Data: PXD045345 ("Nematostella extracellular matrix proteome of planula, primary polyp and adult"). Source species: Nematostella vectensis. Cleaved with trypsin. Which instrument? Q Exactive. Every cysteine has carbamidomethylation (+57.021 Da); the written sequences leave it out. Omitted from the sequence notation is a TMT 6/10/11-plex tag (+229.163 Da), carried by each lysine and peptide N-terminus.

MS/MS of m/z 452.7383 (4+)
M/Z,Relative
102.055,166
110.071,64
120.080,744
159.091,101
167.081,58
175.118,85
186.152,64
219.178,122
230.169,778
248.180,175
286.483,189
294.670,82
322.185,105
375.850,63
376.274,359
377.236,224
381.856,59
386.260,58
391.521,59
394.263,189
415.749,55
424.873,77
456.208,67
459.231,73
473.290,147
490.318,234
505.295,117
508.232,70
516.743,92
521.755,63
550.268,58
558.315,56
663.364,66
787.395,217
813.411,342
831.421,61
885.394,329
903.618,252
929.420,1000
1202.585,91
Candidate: FQTGLDLEFNK and a calcium ion in place of two protons (+37.947 Da), position not fixed by the fragments
Assignment confidence: 0.90
Source protein: Vitellogenin (NEMVEDRAFT_v1g205229, A7S177)
Residues: 724-734
Explained peaks: 929.420: b(6), 230.169: intact tag, 120.080: immonium F, 376.274: y(1), 490.318: y(2), 377.236: b(1), 102.055: immonium E, 473.290: y(2)-NH3, 505.295: b(2), 516.743: y(6)(2+), 1202.585: y(8), 508.232: y(6)-NH3(2+), 663.364: b(4)